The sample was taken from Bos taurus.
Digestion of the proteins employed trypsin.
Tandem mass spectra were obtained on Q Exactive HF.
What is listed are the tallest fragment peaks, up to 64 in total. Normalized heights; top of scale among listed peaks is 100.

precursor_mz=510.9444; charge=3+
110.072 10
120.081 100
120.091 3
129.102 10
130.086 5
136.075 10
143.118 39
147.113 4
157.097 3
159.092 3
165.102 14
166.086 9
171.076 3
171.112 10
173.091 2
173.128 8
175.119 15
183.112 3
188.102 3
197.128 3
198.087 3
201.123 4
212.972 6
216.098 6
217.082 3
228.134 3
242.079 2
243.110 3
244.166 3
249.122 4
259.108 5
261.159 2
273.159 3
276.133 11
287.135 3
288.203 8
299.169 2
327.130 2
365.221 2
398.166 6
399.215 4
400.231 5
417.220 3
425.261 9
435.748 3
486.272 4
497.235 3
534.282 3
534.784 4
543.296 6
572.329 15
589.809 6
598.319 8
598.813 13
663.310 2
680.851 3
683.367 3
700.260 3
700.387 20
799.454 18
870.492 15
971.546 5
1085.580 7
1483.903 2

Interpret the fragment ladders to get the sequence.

The uncharged mass of the precursor at m/z 510.9444 (3+) is 1529.811 Da.

From a start of water plus a proton (19.018), the y ions read from the C-terminal end:
y1 175.119: +156.101 = R
y2 288.203: +113.084 = L/I
y3 425.261: +137.058 = H
y4 572.329: +147.068 = F
y5 700.387: +128.058 = Q
y6 799.454: +99.067 = V
y7 870.492: +71.038 = A
y8 971.546: +101.054 = T
y9 1085.580: +114.034 = N
Gap between the last y ion and the whole peptide (MH+): 445.24 = an open gap

That gives <gap 445.24>NTAVQFHLR; these steps do not settle the rest. L stands for leucine or isoleucine, which have the same mass.

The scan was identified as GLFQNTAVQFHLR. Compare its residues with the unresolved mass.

445.24 = GLFQ (calculated 445.233)
Peptide mass: 1529.810 Da (calculated).

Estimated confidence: secure
Matched peaks:
* 175.119 = y1
* 288.203 = y2
* 425.261 = y3
* 572.329 = y4
* 700.387 = y5
* 799.454 = y6
* 400.231 = y6++
* 870.492 = y7
* 435.748 = y7++
* 971.546 = y8
* 486.272 = y8++
* 1085.580 = y9
* 543.296 = y9++
* 680.851 = y11++
* 171.112 = b2
* 534.784 = y9-NH3++
* 598.319 = y10-H2O++
* 598.813 = y10-NH3++
* 143.118 = a2
* 173.091 = int TA
* 188.102 = int NT-CO
* 198.087 = int NT-H2O
* 216.098 = int NT
* 228.134 = int VQ
* 243.110 = int QN
* 261.159 = int LF
* 276.133 = int FQ
* 287.135 = int NTA
* 299.169 = int AVQ
* 110.072 = immonium H
* 120.081 = immonium F